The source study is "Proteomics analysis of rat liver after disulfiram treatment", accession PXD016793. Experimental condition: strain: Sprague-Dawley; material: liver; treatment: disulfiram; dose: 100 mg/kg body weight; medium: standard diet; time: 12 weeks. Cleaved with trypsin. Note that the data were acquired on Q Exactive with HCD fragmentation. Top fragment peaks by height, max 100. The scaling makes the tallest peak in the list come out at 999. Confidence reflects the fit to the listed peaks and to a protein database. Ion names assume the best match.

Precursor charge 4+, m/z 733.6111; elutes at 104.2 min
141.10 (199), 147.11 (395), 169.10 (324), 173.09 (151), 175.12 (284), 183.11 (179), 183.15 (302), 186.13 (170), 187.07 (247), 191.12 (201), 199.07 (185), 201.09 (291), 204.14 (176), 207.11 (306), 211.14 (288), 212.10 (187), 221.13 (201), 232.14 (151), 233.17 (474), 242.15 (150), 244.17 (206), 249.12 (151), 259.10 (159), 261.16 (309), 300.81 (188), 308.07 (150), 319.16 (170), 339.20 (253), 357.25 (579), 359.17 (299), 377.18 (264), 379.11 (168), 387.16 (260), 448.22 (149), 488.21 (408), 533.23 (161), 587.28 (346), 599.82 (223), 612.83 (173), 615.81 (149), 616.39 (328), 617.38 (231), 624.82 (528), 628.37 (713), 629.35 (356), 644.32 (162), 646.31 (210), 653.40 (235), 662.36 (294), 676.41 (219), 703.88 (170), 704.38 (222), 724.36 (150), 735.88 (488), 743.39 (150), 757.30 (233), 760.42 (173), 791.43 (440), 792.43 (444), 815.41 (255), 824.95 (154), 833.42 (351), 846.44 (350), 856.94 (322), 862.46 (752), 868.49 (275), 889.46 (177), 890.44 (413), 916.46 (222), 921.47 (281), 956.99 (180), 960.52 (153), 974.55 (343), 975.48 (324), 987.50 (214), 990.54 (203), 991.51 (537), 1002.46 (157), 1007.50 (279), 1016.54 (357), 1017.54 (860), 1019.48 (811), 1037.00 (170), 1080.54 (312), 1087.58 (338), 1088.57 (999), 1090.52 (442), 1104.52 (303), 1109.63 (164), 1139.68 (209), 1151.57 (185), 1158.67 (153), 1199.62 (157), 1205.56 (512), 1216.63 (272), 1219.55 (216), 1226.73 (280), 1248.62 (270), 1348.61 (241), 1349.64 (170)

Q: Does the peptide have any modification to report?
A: Yes. Modification list: oxidation on M14.

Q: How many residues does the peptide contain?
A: Its length is 25 residues.

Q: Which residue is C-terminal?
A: Lysine, i.e. K.

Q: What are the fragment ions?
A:
  1019.48 b9
  357.25 y3
  735.88 y12^2
  792.43 y13^2
  1090.52 b10
  890.44 b8
  147.11 y1
  833.42 b7
  856.94 y14^2
  662.36 y11^2
  921.47 y15^2
  815.41 b7-18
  339.20 b3-17
  1348.61 b12
  653.40 y6
  704.38 b6
  1219.55 b11
  956.99 y16^2
  612.83 y10^2
  760.42 y13-64^2
  703.88 y12-64^2
  1109.63 y9
  1002.46 b9-17
  824.95 y14-64^2

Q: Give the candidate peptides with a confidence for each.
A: {"KLNFNSEGEAEELM[Oxidation]VDNWRPAQPLK": 0.99}